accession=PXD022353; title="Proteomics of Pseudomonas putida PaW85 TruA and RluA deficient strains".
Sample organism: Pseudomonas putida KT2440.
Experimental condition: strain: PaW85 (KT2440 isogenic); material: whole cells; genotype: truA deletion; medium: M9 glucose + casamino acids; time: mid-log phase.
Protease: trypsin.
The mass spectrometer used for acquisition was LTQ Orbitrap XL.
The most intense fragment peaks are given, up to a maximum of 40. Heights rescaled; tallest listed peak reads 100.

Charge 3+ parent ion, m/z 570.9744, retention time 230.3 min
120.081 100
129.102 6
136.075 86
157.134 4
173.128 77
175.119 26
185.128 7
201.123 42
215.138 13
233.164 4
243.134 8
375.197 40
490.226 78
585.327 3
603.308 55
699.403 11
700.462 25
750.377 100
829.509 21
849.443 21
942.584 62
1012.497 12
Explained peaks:
y6	750.377
Imm-F	120.081
Imm-Y	136.075
y4	490.226
y5	603.308
y3	375.197
y1	175.119
y7	849.443
b2	215.138
y8	1012.497
b7	699.403
Best candidate: ITTLQAAYVFLDAER [firm]
PTMs: none
Error: +1.5 ppm
Protein: Transcriptional regulator, MerR family (PP_3841, Q88G84)
Protein positions: 94-108
Protein's organism: Pseudomonas putida
Observed mass: 1709.901 Da